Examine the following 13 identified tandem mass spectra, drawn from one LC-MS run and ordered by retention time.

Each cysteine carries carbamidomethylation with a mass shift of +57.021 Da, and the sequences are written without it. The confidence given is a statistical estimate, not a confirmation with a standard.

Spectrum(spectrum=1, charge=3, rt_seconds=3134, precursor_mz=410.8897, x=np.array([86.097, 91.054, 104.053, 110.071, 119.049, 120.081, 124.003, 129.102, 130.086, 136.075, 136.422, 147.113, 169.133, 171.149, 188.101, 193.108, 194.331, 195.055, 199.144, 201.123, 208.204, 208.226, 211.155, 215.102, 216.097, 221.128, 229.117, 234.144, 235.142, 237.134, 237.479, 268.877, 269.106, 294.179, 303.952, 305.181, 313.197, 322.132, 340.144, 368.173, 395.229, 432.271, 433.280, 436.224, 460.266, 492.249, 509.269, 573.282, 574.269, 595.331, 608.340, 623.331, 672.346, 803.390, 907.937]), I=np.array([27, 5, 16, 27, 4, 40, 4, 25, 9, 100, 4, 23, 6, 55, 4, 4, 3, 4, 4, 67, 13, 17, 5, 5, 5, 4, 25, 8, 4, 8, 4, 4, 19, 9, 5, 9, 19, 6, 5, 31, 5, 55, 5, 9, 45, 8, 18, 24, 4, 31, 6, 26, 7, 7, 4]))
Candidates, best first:
#1 RVGFYVNTFK [secure, 99%]
Peak labels: {"b2-17(2+)": 120.081, "y1-18": 129.102, "y1-17": 130.086, "imm(Y)": 136.075, "y1": 147.113, "y2": 294.179, "b3": 313.197, "y3": 395.229, "a4": 432.271, "b4": 460.266, "y4-17": 492.249, "y4": 509.269, "a5": 595.331, "y5": 608.340, "b5": 623.331}

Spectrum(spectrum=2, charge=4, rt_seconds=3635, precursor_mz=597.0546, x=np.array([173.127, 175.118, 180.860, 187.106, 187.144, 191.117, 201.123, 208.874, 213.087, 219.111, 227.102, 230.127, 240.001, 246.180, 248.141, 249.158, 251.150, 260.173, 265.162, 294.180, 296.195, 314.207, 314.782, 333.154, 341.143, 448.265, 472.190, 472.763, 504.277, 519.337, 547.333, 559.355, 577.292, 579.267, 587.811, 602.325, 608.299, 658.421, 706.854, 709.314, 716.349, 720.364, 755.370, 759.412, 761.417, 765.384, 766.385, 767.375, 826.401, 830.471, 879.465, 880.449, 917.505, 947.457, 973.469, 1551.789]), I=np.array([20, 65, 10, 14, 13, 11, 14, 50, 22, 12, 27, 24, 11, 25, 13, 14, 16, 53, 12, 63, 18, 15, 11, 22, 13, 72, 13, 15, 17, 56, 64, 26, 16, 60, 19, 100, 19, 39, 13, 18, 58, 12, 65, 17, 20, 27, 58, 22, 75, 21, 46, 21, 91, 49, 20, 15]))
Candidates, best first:
#1 RYKVPDGKPENQFAFNAEFK [probable, 90%]
Peak labels: {"b4-18(2+)": 265.162, "y2": 294.180, "int. AFN": 333.154, "int. PEN": 341.143, "b3": 448.265, "b8(2+)": 472.763, "a4": 519.337, "b4": 547.333, "b10-17(2+)": 577.292, "y5": 608.299, "b12(2+)": 706.854, "y6": 755.370, "b6": 759.412, "y7": 826.401, "b15-18(2+)": 880.449, "y8": 973.469}

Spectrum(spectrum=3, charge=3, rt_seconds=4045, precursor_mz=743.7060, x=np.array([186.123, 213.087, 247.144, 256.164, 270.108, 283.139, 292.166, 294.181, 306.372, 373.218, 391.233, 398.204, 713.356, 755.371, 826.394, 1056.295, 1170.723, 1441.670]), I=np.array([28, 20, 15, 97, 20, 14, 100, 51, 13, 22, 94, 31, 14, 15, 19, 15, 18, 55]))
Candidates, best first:
#1 YKVPDGKPENQFAFNAEFK [probable, 90%]
Peak labels: {"int. GK": 186.123, "int. PD": 213.087, "int. PDG": 270.108, "b2": 292.166, "y2": 294.181, "b3-18": 373.218, "b3": 391.233, "int. PDGK": 398.204, "y6": 755.371, "y12": 1441.670}

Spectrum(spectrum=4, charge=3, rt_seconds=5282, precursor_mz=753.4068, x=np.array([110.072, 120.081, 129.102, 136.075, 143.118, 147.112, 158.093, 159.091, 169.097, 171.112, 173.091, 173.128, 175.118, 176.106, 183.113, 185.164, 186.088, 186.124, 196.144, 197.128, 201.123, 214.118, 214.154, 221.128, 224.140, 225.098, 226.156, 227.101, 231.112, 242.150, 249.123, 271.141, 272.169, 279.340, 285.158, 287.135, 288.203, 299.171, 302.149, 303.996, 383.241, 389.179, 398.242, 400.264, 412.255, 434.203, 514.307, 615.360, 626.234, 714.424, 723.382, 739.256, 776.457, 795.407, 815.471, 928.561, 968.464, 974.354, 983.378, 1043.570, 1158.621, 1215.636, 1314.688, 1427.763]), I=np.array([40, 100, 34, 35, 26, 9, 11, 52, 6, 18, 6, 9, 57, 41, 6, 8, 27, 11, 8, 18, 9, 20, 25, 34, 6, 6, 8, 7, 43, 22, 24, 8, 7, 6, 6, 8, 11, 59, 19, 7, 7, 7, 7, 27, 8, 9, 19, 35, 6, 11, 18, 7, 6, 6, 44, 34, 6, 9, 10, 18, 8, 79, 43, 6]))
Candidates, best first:
#1 FTANVGIQIVGDDLTVTNPKR [secure, 99%]
Peak labels: {"imm(F)": 120.081, "int. GI-28": 143.118, "y1-17": 158.093, "int. GI": 171.112, "int. TA": 173.091, "int. TV-28": 173.128, "y1": 175.118, "int. TV-18": 183.113, "int. AN": 186.088, "int. NV-28": 186.124, "int. TV": 201.123, "int. NV": 214.118, "int. IQ-28": 214.154, "a2": 221.128, "int. PK": 226.156, "b2-18": 231.112, "int. IQ": 242.150, "b2": 249.123, "int. NVG": 271.141, "int. ANV": 285.158, "int. TAN": 287.135, "int. GIQ": 299.171, "b3-18": 302.149, "y3-17": 383.241, "int. VGIQ": 398.242, "y3": 400.264, "int. GIQI": 412.255, "b4": 434.203, "y4": 514.307, "y5": 615.360, "y6": 714.424, "y7": 815.471, "y8": 928.561, "b10": 1043.570, "y10": 1158.621, "b12": 1215.636, "y12": 1314.688, "y13": 1427.763}

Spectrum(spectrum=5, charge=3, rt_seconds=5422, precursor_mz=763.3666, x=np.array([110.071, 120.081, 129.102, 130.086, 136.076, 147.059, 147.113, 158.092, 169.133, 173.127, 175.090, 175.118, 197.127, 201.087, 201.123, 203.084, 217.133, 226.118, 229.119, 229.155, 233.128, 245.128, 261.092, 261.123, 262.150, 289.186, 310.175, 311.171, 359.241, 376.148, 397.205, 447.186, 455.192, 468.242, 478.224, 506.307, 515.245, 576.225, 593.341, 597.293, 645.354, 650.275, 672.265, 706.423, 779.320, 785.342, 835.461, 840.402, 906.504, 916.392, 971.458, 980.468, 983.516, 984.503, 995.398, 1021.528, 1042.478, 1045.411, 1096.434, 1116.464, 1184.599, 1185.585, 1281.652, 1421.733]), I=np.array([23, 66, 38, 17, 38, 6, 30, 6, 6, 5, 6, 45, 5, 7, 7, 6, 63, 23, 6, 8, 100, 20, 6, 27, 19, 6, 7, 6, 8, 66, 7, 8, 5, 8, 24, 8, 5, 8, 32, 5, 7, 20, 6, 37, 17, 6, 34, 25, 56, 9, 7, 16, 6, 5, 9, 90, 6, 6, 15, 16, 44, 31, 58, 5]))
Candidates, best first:
#1 EALKEFDFLVTSEEGDSESR [probable, 90%]
Peak labels: {"imm(F)": 120.081, "y1-17": 158.092, "y1": 175.118, "b2": 201.087, "y2": 262.150, "y4": 478.224, "y5-17": 576.225, "y6": 650.275, "y7": 779.320, "b8": 980.468, "y9": 995.398, "y10": 1096.434}
Likely co-fragmented peptide: GSSHSTDLMEAMAMGSVEASYK (3+), giving y1 147.113, y2 310.175, y3 397.205, y4 468.242, b8 785.342, y8 840.402, y10 1042.478, b11 1116.464

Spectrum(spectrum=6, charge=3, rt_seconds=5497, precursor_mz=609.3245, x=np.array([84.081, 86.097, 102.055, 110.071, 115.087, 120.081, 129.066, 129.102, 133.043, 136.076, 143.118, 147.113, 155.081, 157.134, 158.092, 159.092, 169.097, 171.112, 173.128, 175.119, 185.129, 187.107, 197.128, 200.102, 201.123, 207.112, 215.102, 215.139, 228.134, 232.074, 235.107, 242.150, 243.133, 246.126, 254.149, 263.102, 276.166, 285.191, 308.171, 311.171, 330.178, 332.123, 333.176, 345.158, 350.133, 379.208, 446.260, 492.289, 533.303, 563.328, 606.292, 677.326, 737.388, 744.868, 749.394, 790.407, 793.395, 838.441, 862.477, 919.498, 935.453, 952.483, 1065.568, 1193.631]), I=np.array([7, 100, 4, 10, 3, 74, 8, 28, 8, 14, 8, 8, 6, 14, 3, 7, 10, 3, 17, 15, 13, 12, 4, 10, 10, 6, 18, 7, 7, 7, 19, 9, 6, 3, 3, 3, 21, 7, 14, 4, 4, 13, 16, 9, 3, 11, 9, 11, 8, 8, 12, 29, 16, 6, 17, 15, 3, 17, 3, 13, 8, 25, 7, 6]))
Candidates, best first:
#1 VDFSLAGALNTGFKETR [secure, 99%]
Peak labels: {"imm(K-17)": 84.081, "imm(L/I)": 86.097, "imm(E)": 102.055, "imm(F)": 120.081, "int. AG": 129.066, "int. LA-28": 157.134, "y1-17": 158.092, "int. SL-28": 173.128, "y1": 175.119, "int. LA": 185.129, "a2": 187.107, "int. AGA": 200.102, "int. SL": 201.123, "int. FS-28": 207.112, "b2": 215.102, "int. LN": 228.134, "int. FS": 235.107, "int. LAG": 242.150, "int. DF": 263.102, "y2": 276.166, "int. DFS-18": 332.123, "int. DFS": 350.133, "y4": 533.303, "y6": 737.388, "y7": 838.441, "y8-17": 935.453, "y8": 952.483, "y9": 1065.568, "y11": 1193.631}

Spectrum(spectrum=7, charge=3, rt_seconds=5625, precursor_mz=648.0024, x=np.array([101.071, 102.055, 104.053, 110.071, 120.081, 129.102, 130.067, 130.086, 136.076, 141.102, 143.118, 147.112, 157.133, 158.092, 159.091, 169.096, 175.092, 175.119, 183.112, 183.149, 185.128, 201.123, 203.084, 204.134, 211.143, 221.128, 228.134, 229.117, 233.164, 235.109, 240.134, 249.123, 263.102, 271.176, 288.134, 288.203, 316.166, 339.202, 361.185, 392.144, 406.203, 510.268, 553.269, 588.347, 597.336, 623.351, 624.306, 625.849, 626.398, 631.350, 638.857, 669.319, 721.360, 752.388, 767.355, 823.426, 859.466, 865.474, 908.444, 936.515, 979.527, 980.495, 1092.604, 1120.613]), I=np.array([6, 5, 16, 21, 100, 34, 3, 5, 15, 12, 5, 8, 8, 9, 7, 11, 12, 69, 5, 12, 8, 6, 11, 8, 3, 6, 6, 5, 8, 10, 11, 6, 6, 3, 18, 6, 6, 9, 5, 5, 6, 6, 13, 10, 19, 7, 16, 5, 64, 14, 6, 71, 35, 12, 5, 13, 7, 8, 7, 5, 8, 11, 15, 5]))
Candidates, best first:
#1 LAVQKYEELFPAFSGSR [probable, 90%]
Peak labels: {"imm(Q)": 101.071, "imm(E)": 102.055, "imm(F)": 120.081, "imm(Y)": 136.076, "a2": 157.133, "y1-17": 158.092, "y1": 175.119, "b2": 185.128, "y7(2+)": 361.185, "y4": 406.203, "y5": 553.269, "y6": 624.306, "y7": 721.360}
Likely co-fragmented peptide: MALDIEIATYR (2+), giving b2 203.084, b3 316.166, y4 510.268, y5 623.351, y6 752.388, y7 865.474, y8 980.495

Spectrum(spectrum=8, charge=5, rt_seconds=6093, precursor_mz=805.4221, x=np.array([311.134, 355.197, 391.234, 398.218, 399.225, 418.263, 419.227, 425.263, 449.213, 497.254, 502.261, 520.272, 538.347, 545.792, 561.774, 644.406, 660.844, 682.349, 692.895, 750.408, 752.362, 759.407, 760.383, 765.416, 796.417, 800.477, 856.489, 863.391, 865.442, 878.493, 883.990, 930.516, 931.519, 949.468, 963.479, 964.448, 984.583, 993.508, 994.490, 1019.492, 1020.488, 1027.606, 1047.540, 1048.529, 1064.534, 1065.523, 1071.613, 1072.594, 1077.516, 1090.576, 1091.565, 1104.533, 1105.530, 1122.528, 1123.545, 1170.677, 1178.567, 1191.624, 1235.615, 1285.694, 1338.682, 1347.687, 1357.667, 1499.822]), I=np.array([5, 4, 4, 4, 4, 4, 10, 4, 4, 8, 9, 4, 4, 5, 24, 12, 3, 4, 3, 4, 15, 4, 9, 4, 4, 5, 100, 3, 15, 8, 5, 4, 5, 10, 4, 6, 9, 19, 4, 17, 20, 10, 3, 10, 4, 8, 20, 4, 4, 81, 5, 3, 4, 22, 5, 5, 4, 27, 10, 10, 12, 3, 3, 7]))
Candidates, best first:
#1 KLHDEEIQELQAQIQDQHVQIDVDVSKPDLTAALR [probable, 90%]
Peak labels: {"b8(2+)": 497.254, "b9(2+)": 561.774, "y6": 644.406, "b11(2+)": 682.349, "y13(2+)": 692.895, "y14(2+)": 750.408, "b6": 752.362, "y8": 856.489, "b7": 865.442, "y9": 984.583, "b8": 993.508, "y10": 1071.613, "b9-18": 1104.533, "b9-17": 1105.530, "b9": 1122.528, "y11": 1170.677, "b10": 1235.615, "y12": 1285.694, "y14": 1499.822}

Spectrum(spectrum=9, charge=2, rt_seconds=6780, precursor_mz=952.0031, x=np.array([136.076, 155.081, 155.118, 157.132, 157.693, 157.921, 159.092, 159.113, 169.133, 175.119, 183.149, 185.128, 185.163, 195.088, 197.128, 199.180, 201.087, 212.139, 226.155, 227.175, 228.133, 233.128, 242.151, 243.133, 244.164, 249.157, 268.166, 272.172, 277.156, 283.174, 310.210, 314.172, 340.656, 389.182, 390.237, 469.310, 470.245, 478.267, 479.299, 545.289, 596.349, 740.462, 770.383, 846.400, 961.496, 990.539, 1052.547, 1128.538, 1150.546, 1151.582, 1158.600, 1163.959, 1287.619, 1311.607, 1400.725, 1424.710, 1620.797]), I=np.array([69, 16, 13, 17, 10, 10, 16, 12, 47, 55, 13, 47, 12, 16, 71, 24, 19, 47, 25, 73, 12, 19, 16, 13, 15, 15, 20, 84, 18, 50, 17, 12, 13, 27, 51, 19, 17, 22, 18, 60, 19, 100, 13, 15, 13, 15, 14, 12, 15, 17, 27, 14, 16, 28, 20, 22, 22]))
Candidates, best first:
#1 LLYLLESTDDPIIIER [probable, 90%]
Peak labels: {"imm(Y)": 136.076, "y1": 175.119, "a2": 199.180, "b2": 227.175, "b3": 390.237, "y6": 740.462, "y10": 1158.600, "y12": 1400.725}

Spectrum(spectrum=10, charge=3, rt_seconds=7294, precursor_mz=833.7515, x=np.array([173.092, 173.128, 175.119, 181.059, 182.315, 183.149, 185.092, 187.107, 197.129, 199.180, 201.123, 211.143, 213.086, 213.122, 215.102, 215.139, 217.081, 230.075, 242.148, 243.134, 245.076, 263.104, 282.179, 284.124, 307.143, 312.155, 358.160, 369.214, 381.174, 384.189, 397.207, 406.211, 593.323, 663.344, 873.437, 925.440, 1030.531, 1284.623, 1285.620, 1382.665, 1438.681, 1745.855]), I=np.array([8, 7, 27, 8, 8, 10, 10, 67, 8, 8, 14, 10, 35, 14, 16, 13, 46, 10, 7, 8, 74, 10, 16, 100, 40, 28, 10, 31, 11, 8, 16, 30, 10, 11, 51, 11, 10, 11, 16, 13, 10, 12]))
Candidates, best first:
#1 DELPADLPPLAVDFVEDKEVCK [probable, 90%]
Peak labels: {"a2": 217.081, "b2": 245.076, "int. LPA": 282.179, "int. PAD": 284.124, "y2": 307.143, "b3": 358.160, "y6-17(2+)": 381.174, "int. LPAD": 397.207, "y3": 406.211, "int. PPLAVD": 593.323, "y5": 663.344, "y15(2+)": 873.437, "y12": 1438.681, "y15": 1745.855}

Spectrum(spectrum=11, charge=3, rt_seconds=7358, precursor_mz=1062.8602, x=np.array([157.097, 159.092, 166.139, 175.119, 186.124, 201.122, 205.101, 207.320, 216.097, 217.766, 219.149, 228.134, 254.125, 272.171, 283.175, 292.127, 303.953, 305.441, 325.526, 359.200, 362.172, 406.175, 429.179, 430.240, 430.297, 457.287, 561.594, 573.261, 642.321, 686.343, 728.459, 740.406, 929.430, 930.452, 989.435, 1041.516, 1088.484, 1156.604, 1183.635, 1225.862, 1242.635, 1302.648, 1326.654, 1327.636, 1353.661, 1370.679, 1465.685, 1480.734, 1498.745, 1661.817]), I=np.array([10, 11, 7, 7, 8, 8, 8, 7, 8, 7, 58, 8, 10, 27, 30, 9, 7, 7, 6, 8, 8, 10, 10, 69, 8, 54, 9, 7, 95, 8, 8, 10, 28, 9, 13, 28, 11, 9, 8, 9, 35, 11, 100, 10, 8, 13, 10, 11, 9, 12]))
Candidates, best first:
#1 NRPTSIAWDGLDPGKLYTLVMTDPDAPSR [probable, 90%]
Peak labels: {"imm(W)": 159.092, "y1": 175.119, "int. GK": 186.124, "int. SI": 201.122, "b2-17": 254.125, "int. PGK": 283.175, "y3": 359.200, "y4": 430.240, "y6": 642.321, "b7": 740.406, "y9": 989.435, "b9": 1041.516, "y10": 1088.484, "b21-17(2+)": 1156.604, "y12": 1302.648, "b12": 1326.654, "b25-17(2+)": 1370.679, "y13": 1465.685, "b14": 1480.734}

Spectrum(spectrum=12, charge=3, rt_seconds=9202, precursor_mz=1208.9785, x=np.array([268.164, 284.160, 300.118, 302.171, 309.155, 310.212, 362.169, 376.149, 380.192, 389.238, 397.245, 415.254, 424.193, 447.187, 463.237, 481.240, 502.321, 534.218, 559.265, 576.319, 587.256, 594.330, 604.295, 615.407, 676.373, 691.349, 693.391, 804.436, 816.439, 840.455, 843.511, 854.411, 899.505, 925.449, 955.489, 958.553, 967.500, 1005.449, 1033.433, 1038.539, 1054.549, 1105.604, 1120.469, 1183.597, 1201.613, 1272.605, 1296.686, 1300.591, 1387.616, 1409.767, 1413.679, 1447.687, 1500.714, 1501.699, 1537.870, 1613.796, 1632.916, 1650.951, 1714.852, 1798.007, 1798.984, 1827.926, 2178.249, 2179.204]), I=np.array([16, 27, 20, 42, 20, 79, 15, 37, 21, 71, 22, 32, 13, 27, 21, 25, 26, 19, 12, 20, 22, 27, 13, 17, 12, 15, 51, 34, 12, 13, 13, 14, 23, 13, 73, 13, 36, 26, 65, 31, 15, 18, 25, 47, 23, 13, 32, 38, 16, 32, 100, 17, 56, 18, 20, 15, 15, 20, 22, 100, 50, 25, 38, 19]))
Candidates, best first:
#1 LTISPDYAYGATGHPGIIPPNATLVFDVELLKLE [probable, 90%]
Peak labels: {"int. PGI": 268.164, "int. TIS-18": 284.160, "int. SPD": 300.118, "int. TIS": 302.171, "int. PPN": 309.155, "b3-18": 310.212, "int. VFD": 362.169, "int. PDY": 376.149, "int. PPNA": 380.192, "y3": 389.238, "b4-18": 397.245, "b4": 415.254, "int. PDYA": 447.187, "int. PPNAT": 481.240, "y4": 502.321, "y10-17(2+)": 594.330, "y5": 615.407, "y7": 843.511, "y16(2+)": 899.505, "y8": 958.553, "y9": 1105.604, "y27-17(2+)": 1409.767, "b14": 1447.687, "b17": 1714.852, "y16": 1798.007, "b18": 1827.926, "y20": 2178.249}

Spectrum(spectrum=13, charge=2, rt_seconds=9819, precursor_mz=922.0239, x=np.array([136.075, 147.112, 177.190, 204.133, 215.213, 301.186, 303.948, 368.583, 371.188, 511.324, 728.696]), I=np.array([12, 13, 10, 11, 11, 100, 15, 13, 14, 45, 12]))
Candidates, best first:
#1 LEQFVSILMASIPLPGK [probable, 90%]
Peak labels: {"y1": 147.112, "y2": 204.133, "y3": 301.186, "b3": 371.188, "y5": 511.324}

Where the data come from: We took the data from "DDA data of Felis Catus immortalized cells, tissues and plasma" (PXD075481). Taxonomy: Felis catus. The sample was digested using trypsin. Run on Q Exactive HF, fragmented with HCD.